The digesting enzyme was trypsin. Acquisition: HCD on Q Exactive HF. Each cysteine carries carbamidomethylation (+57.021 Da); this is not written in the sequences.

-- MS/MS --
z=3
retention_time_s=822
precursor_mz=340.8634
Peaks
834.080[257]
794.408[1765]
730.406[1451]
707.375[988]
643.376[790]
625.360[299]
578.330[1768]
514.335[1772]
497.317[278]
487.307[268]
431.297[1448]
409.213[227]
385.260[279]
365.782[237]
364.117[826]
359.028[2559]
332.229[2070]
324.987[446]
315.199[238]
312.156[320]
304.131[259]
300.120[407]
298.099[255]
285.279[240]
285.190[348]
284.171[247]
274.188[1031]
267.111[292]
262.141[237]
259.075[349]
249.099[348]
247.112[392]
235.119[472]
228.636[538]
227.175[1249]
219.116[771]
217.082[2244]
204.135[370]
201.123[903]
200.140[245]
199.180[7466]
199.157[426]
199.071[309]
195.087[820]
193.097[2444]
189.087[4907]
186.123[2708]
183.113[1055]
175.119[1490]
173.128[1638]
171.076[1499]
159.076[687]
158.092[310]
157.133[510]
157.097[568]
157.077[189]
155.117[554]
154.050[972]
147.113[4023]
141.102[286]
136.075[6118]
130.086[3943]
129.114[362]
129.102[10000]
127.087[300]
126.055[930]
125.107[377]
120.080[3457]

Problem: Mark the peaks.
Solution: y1+ = 147.113 | y3+ = 332.229 | y4+ = 431.297 | y5+ = 578.330 | y6+ = 707.375 | y7+ = 794.408 | b2+ = 227.175 | y1-H2O+ = 129.102 | y1-NH3+ = 130.086 | y3-NH3+ = 315.199 | y5-CH4SO+ = 514.335 | y6-CH4SO+ = 643.376 | y7-CH4SO+ = 730.406 | b6-CH4SO+ = 625.360 | a2+ = 199.180 | int(VGK) = 285.190 | int(M[Oxidation]VG) = 304.131 | int(SEM[Oxidation]) = 364.117

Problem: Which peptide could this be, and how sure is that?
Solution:
#1 LLSEM[Oxidation]VGKK [firm, 99%]

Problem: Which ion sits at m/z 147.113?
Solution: The ion observed at m/z 147.113 is y1+. It represents the last residue (K), charge 1+.

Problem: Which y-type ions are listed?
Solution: y1, y3, y4, y5, y6 and y7.

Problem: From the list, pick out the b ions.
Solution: b2.